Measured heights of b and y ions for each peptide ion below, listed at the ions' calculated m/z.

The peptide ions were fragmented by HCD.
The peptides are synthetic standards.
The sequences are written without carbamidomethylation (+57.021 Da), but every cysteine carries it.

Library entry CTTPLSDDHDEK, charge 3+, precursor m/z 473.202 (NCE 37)
1) 147.113:34% [y1]
2) 262.086:33% [b2]
3) 264.624:6% [y4(2+)]
4) 276.155:41% [y2]
5) 322.138:10% [y5(2+)]
6) 363.133:15% [b3]
7) 379.651:3% [y6(2+)]
8) 391.182:26% [y3]
9) 423.167:11% [y7(2+)]
10) 460.186:2% [b4]
11) 479.709:8% [y8(2+)]
12) 528.236:97% [y9(2+)]
13) 528.241:97% [y4]
14) 643.268:29% [y5]
15) 758.295:23% [y6]
16) 845.327:100% [y7]
17) 958.411:48% [y8]
18) 1055.464:13% [y9]

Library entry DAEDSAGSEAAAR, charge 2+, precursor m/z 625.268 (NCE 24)
1) 175.119:10% [y1]
2) 187.071:29% [b2]
3) 246.156:8% [y2]
4) 316.114:28% [b3]
5) 317.193:12% [y3]
6) 388.230:9% [y4]
7) 431.141:16% [b4]
8) 517.273:11% [y5]
9) 518.173:11% [b5]
10) 532.236:22% [y11(2+)]
11) 589.210:25% [b6]
12) 604.305:26% [y6]
13) 661.326:100% [y7]
14) 732.363:38% [y8]
15) 819.396:30% [y9]
16) 934.422:43% [y10]

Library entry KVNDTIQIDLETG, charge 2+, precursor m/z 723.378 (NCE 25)
1) 177.087:100% [y2]
2) 306.130:18% [y3]
3) 400.219:10% [b7(2+)]
4) 419.214:5% [y4]
5) 456.761:14% [b8(2+)]
6) 457.241:13% [b4]
7) 514.275:45% [b9(2+)]
8) 534.241:6% [y5]
9) 558.288:14% [b5]
10) 570.817:31% [b10(2+)]
11) 635.338:30% [b11(2+)]
12) 647.325:8% [y6]
13) 671.372:48% [b6]
14) 685.862:35% [b12(2+)]
15) 775.383:12% [y7]
16) 799.431:46% [b7]
17) 912.515:74% [b8]
18) 1027.542:85% [b9]
19) 1140.626:60% [b10]
20) 1269.668:62% [b11]

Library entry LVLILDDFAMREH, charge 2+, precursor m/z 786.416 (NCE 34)
1) 156.077:100% [y1]
2) 213.160:62% [b2]
3) 326.244:38% [b3]
4) 790.366:27% [y6]
5) 905.393:15% [y7]
6) 1020.420:28% [y8]
7) 1133.504:50% [y9]
8) 1246.589:21% [y10]
9) 1359.673:19% [y11]

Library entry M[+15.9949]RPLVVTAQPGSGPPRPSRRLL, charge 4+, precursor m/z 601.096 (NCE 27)
1) 132.102:3% [y1]
2) 307.178:1% [b5(2+)]
3) 356.712:5% [b6(2+)]
4) 407.236:12% [b7(2+)]
5) 442.755:5% [b8(2+)]
6) 463.941:28% [y13(3+)]
7) 506.627:2% [y14(3+)]
8) 506.784:2% [b9(2+)]
9) 514.281:3% [b4]
10) 530.306:2% [y15(3+)]
11) 563.988:5% [y16(3+)]
12) 613.349:16% [b5]
13) 618.370:2% [y11(2+)]
14) 646.881:6% [y12(2+)]
15) 695.407:100% [y13(2+)]
16) 704.374:2% [b14(2+)]
17) 712.417:16% [b6]
18) 759.437:11% [y14(2+)]
19) 794.955:9% [y15(2+)]
20) 813.465:6% [b7]
21) 845.479:8% [y16(2+)]
22) 884.502:8% [b8]
23) 1012.561:6% [b9]

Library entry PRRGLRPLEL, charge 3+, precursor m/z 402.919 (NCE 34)
1) 132.102:100% [y1]
2) 205.635:13% [b3(2+)]
3) 234.146:4% [b4(2+)]
4) 254.161:13% [b2]
5) 290.688:5% [b5(2+)]
6) 368.738:12% [b6(2+)]
7) 417.264:9% [b7(2+)]
8) 467.284:5% [b4]
9) 473.806:14% [b8(2+)]
10) 477.298:12% [y8(2+)]
11) 538.328:20% [b9(2+)]
12) 580.368:9% [b5]
13) 627.382:6% [y5]
14) 740.466:7% [y6]
15) 797.488:21% [y7]

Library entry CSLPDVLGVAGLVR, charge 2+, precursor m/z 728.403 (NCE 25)
1) 175.119:2% [y1]
2) 248.070:15% [b2]
3) 274.187:2% [y2]
4) 361.154:32% [b3]
5) 387.271:1% [y3]
6) 444.293:5% [y4]
7) 458.207:1% [b4]
8) 515.330:9% [y5]
9) 548.330:23% [y11(2+)]
10) 573.234:2% [b5]
11) 604.872:16% [y12(2+)]
12) 614.398:3% [y6]
13) 671.420:25% [y7]
14) 672.302:5% [b6]
15) 784.504:19% [y8]
16) 785.386:4% [b7]
17) 842.408:1% [b8]
18) 883.572:5% [y9]
19) 941.476:2% [b9]
20) 998.599:4% [y10]
21) 1012.513:1% [b10]
22) 1069.535:1% [b11]
23) 1095.652:100% [y11]
24) 1182.619:1% [b12]
25) 1208.736:6% [y12]
26) 1281.687:1% [b13]
27) 1295.768:1% [y13]

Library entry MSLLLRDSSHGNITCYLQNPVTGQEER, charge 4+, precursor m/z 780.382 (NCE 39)
1) 175.119:55% [y1]
2) 219.080:7% [b2]
3) 304.162:28% [y2]
4) 332.164:8% [b3]
5) 433.204:5% [y3]
6) 445.248:5% [b4]
7) 458.230:6% [y8(2+)]
8) 561.263:12% [y4]
9) 570.795:10% [b10(2+)]
10) 599.306:29% [b11(2+)]
11) 618.284:39% [y5]
12) 656.327:100% [b12(2+)]
13) 712.869:33% [b13(2+)]
14) 719.332:94% [y6]
15) 763.393:15% [b14(2+)]
16) 818.400:22% [y7]
17) 834.414:12% [b22(3+)]
18) 843.409:23% [b15(2+)]
19) 854.398:5% [y22(3+)]
20) 915.453:86% [y8]
21) 924.940:14% [b16(2+)]
22) 967.482:7% [y25(3+)]
23) 981.482:4% [b17(2+)]
24) 1003.524:18% [b9]
25) 1029.496:27% [y9]
26) 1140.583:21% [b10]
27) 1197.604:4% [b11]
28) 1200.594:4% [b21(2+)]
29) 1311.647:8% [b12]

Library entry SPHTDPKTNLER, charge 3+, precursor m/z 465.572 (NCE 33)
1) 175.119:21% [y1]
2) 185.092:7% [b2]
3) 212.103:2% [b4(2+)]
4) 322.151:8% [b3]
5) 380.719:20% [y6(2+)]
6) 417.246:8% [y3]
7) 429.246:100% [y7(2+)]
8) 531.289:18% [y4]
9) 537.283:4% [y9(2+)]
10) 538.226:26% [b5]
11) 605.812:8% [y10(2+)]
12) 632.336:85% [y5]
13) 760.431:23% [y6]
14) 857.484:7% [y7]
15) 972.511:2% [y8]

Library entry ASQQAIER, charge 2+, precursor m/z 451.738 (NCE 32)
1) 159.076:48% [b2]
2) 175.119:100% [y1]
3) 304.162:23% [y2]
4) 417.246:20% [y3]
5) 488.283:46% [y4]
6) 599.315:20% [b6]
7) 616.341:56% [y5]
8) 744.400:11% [y6]

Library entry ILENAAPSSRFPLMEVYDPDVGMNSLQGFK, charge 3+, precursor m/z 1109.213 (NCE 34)
1) 147.113:17% [y1]
2) 227.175:40% [b2]
3) 294.181:7% [y2]
4) 351.203:34% [y3]
5) 356.218:13% [b3]
6) 479.261:30% [y4]
7) 541.298:22% [b5]
8) 592.345:15% [y5]
9) 612.335:14% [b6]
10) 646.819:14% [y12(2+)]
11) 679.377:18% [y6]
12) 698.883:6% [b13(2+)]
13) 793.420:27% [y7]
14) 924.461:14% [y8]
15) 981.482:59% [y9]
16) 1039.553:7% [b10]
17) 1080.551:30% [y10]
18) 1186.621:10% [b11]
19) 1195.578:13% [y11]
20) 1292.630:100% [y12]
21) 1357.651:11% [y24(2+)]
22) 1396.758:9% [b13]
23) 1407.657:17% [y13]
24) 1570.721:9% [y14]
25) 1656.841:8% [b15]

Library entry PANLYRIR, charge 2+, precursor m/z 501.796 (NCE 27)
1) 169.097:36% [b2]
2) 175.119:100% [y1]
3) 283.140:63% [b3]
4) 288.203:15% [y2]
5) 396.224:9% [b4]
6) 417.751:25% [y6(2+)]
7) 444.304:8% [y3]
8) 453.269:23% [y7(2+)]
9) 607.367:15% [y4]
10) 715.389:18% [b6]
11) 720.452:10% [y5]
12) 828.473:56% [b7]
13) 834.494:16% [y6]
14) 905.532:11% [y7]